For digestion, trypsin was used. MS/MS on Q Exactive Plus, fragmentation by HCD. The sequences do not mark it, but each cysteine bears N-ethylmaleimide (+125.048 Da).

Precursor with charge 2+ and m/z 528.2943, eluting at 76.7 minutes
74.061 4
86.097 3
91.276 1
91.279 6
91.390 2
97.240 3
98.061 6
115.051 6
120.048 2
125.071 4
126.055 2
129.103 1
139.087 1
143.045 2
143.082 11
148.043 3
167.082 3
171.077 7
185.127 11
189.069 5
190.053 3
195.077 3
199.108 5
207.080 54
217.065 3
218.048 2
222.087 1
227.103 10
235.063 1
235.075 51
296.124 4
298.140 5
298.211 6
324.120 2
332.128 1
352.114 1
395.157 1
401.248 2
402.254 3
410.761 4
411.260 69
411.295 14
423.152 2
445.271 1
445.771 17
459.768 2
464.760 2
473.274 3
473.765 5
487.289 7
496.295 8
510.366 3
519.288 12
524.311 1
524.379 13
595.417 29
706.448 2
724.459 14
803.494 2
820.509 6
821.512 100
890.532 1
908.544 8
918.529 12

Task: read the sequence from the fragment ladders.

Precursor: m/z 528.2943; charge: 2+; neutral mass: 1054.574 Da.

The y ladder begins at 19.018 (water plus a proton) and is read from the C-terminus:
y1 185.127: +166.109 = R(+10.01)
y2 298.211: +113.084 = L/I
y3 411.295: +113.084 = L/I
y4 524.379: +113.084 = L/I
y5 595.417: +71.038 = A
y6 724.459: +129.042 = E
y7 821.512: +97.053 = P
y8 908.544: +87.032 = S
From: last y ion; to: whole peptide (MH+); difference: 147.04 = M(+15.99)

The b ions, taken from the N-terminus, build up from a proton (1.007):
b2 235.075: +234.068 = maybe M(+15.99) + S; order not shown
b3 332.128: +97.053 = P

The match is the peptide M[+15.9949]SPEAILLR[+10.0083]. Its calculated mass is 1054.572 Da. The mass differences alone cannot distinguish L from I.

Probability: 0.99
Fragment ions: 86.10 imm. L/I; 120.05 a1+; 171.08 b2-CH4SO+; 185.13 y1+; 199.11 int. PE-CO; 207.08 a2+; 217.07 b2-H2O+; 227.10 int. PE; 235.08 b2+; 298.14 int. PEA; 298.21 y2+; 332.13 b3+; 402.25 y7-H2O++; 411.26 y7++; 411.30 y3+; 445.77 y8-H2O++; 496.30 precursor-CH4SO++; 519.29 precursor-H2O++; 524.31 int. PEAIL; 524.38 y4+; 595.42 y5+; 706.45 y6-H2O+; 724.46 y6+; 803.49 y7-H2O+; 821.51 y7+; 890.53 y8-H2O+; 908.54 y8+